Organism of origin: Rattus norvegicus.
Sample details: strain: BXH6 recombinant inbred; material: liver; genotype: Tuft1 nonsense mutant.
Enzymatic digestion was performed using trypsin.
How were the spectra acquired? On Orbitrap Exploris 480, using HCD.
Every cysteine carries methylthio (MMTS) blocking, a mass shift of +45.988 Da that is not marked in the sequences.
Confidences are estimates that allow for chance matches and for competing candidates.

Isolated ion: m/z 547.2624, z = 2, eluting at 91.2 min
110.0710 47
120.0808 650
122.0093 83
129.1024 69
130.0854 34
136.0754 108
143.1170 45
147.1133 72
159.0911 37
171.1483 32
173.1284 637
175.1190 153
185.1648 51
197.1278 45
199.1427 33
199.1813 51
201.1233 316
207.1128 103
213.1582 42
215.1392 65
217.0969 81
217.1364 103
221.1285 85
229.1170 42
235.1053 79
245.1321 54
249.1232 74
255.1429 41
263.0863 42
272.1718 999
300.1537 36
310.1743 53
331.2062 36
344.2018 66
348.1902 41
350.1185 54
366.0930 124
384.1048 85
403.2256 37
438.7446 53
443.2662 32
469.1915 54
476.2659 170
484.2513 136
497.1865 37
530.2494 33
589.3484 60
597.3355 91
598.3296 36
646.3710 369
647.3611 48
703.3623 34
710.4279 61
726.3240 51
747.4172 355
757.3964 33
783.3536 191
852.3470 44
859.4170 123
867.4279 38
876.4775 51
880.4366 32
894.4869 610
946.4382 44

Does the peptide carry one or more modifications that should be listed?
No modification to report.

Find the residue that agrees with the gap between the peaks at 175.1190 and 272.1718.
The spacing of 97.0528 matches proline (P), whose residue mass is 97.0528.

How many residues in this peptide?
9 amino acid residues.

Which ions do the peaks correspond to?
120.0808 → immonium F
175.1190 → y1
207.1128 → a2
217.0969 → b2-18
235.1053 → b2
255.1429 → y2-17
272.1718 → y2
350.1185 → internal SCL
366.0930 → b3-18
384.1048 → b3
469.1915 → a4
484.2513 → y4
497.1865 → b4
597.3355 → y5
859.4170 → y7

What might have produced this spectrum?
FSCLLPDPR
Chance of being right: 99%
Probably co-isolated: SIFTGIGLMR (2+), giving b2 201.1233, b3 348.1902, y4 476.2659, y5 589.3484, y6 646.3710, y7 747.4172, y8 894.4869